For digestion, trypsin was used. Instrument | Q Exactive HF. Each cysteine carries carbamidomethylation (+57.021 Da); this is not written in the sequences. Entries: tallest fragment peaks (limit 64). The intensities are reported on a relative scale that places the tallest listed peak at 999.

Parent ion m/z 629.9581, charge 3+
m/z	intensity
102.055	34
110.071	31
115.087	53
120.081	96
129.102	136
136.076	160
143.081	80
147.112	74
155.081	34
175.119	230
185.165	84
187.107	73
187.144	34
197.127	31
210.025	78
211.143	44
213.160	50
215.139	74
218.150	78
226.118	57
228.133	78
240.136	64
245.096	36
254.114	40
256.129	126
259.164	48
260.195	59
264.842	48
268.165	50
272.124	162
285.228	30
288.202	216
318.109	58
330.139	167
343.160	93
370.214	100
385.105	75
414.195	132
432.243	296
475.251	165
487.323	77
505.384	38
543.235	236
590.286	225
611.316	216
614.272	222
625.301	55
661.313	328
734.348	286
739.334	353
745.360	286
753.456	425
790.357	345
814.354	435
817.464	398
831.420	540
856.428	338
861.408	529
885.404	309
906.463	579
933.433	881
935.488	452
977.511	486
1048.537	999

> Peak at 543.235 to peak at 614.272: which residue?
The separation is 71.037, consistent with alanine (A) at residue mass 71.037.

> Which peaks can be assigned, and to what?
y1 +K 147.112; y2 +A 218.150; y5 +GEA 475.251; y7 +AD 661.313; y8 +E 790.357; b2 +AA 143.081; b3 +E 272.124; b4 +A 343.160; b6 +EA 543.235; b7 +A 614.272; b9 +AE 814.354; y1-18 129.102; b3-18 254.114; a2 115.087; imm(E) 102.055

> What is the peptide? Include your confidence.
#1 AAEAEAAAEAAAAEADGEAAK (99%)